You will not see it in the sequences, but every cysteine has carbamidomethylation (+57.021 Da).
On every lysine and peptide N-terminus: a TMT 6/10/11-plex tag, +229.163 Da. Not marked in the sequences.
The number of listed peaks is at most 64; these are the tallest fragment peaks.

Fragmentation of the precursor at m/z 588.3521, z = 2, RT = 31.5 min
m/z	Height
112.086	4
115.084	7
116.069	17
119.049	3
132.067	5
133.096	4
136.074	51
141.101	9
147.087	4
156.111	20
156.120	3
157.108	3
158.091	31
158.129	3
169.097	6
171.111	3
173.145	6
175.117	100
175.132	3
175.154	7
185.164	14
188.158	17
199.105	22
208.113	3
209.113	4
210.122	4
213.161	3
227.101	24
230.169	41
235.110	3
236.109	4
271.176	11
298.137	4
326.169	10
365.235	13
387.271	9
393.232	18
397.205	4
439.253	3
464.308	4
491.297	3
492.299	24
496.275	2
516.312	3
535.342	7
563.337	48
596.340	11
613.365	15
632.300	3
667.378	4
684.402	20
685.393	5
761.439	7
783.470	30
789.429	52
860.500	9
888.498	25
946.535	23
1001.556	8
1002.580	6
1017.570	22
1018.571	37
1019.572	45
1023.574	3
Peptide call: YVAPEVLR (confidence 0.99)
PTMs: only the fixed ones; Formula: C52[13C]4H91N12[15N]O14; Calculated monoisotopic mass: 1174.6913 Da; Error: -1.4 ppm; Intensity explained: 70%; Bonds covered: 7 of 7; Measured neutral mass: 1174.690 Da
Assignments: 112.086 [imm R-NH3]; 136.074 [imm Y]; 141.101 [internal AP-CO]; 157.108 [y1-H2O]; 158.091 [y1-NH3]; 169.097 [internal AP]; 171.111 [internal VA]; 175.117 [y1]; 185.164 [internal VL-CO]; 199.105 [internal PE-CO]; 213.161 [internal VL]; 227.101 [internal PE]; 230.169 [whole tag]; 271.176 [y2-NH3]; 298.137 [internal APE]; 326.169 [internal PEV]; 365.235 [a1]; 387.271 [y3]; 393.232 [b1]; 397.205 [internal VAPE]; 439.253 [internal PEVL]; 464.308 [a2]; 492.299 [b2]; 516.312 [y4]; 535.342 [a3]; 563.337 [b3]; 596.340 [y5-NH3]; 613.365 [y5]; 667.378 [y6-NH3]; 684.402 [y6]; 761.439 [a5]; 783.470 [y7]; 789.429 [b5]; 860.500 [a6]; 888.498 [b6]

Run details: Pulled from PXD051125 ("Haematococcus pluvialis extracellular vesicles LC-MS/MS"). Sample details: organism: Haematococcus pluvialis; material: extracellular vesicles from culture medium; treatment: high light (350 µmol/m2/s) and sodium acetate (45 mM) stress; extract: exosome protein extraction kit, tryptic peptides; method: TMT labelling, HPLC fractionation, LC-MS/MS. Enzymatic digestion was performed using trypsin.